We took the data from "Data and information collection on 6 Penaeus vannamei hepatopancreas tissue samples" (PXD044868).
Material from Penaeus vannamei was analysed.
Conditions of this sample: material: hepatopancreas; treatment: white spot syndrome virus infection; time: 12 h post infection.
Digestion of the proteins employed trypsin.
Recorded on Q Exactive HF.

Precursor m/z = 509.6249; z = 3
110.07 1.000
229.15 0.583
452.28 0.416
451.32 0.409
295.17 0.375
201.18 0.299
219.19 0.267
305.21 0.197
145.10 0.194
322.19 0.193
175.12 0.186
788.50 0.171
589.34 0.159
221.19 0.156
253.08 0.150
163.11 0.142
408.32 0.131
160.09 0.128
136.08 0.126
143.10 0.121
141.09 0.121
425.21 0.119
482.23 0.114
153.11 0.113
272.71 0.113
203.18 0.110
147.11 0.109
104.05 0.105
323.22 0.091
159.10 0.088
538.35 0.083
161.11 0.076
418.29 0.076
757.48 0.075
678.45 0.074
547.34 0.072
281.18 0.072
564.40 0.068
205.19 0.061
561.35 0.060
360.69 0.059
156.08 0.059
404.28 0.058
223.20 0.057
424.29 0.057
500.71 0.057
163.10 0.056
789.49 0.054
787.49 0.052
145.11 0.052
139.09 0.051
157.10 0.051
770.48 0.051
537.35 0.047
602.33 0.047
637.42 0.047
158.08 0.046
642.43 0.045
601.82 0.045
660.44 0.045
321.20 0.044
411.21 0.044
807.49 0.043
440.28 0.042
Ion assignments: 451.32: y1+, 564.40: y2+, 678.45: y3+, 807.49: y4+, 452.28: b1+, 589.34: b2+, 295.17: b2++, 360.69: b3++, 425.21: b4++, 482.23: b5++, 789.49: y4-H2O+, 424.29: a1+, 561.35: a2+, 104.05: imm. M, 110.07: imm. H
Leading candidate: [iTRAQ8plex]-FHMENIK[iTRAQ8plex]
Confidence: 0.99
Molecular formula: C55[13C]14H111N17[15N]2O17S
Bond coverage: 6 of 6
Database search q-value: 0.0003
Protein match: Glutamate gated chloride channel (C7M84_021173, A0A3R7LRM3)
Order taken from the database: none